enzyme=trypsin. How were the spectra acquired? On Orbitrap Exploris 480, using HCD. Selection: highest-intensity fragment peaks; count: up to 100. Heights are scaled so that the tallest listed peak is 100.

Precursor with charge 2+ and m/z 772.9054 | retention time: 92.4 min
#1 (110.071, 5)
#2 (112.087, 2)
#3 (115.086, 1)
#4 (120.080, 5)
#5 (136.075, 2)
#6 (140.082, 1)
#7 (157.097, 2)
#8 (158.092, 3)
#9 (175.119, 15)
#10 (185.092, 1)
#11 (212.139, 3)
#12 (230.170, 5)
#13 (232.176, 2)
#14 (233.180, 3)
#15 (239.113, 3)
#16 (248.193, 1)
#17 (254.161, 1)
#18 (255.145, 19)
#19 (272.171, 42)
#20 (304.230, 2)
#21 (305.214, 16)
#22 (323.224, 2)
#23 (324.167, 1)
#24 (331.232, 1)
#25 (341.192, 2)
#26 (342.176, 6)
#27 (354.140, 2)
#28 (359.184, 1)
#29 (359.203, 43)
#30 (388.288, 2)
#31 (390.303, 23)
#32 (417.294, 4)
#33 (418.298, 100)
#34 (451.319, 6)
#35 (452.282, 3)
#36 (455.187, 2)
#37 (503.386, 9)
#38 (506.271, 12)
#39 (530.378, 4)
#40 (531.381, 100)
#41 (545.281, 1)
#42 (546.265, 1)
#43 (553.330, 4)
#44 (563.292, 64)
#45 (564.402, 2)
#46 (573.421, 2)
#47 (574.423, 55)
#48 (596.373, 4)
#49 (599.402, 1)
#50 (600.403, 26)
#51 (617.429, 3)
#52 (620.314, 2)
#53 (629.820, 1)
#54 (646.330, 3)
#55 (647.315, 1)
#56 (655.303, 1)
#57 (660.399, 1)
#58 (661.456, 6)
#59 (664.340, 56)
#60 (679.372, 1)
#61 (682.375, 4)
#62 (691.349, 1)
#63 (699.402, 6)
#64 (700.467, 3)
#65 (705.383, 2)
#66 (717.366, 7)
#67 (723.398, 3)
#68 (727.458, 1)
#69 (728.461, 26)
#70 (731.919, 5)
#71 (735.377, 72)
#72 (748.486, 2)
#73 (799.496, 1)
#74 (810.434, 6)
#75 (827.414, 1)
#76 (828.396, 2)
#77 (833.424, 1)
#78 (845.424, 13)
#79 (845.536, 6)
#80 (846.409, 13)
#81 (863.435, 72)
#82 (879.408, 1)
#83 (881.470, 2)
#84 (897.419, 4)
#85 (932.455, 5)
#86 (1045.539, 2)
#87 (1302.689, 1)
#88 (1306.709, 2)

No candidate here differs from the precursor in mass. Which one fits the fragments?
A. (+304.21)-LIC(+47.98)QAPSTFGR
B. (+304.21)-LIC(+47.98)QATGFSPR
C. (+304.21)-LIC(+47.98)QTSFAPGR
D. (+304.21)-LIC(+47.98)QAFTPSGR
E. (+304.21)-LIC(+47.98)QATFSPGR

B; (+304.21)-LIC(+47.98)QATGFSPR. Matches (b and y ions) = 9 for A, 13 for B, 7 for C, 9 for D and 10 for E.

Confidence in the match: 90%
What each peak is:
175.119,y1
272.171,y2
359.203,y3
506.271,y4
563.292,y5
664.340,y6
735.377,y7
863.435,y8
418.298,b1
531.381,b2
682.375,b3
810.434,b4
881.470,b5
158.092,y1-NH3
254.161,y2-H2O
255.145,y2-NH3
341.192,y3-H2O
342.176,y3-NH3
545.281,y5-H2O
546.265,y5-NH3
646.330,y6-H2O
647.315,y6-NH3
717.366,y7-H2O
359.184,y7-H2O²⁺
845.424,y8-H2O
846.409,y8-NH3
390.303,a1
503.386,a2
157.097,internal-SP-CO
185.092,internal-SP
112.087,imm R-NH3
120.080,imm F
305.214,whole tag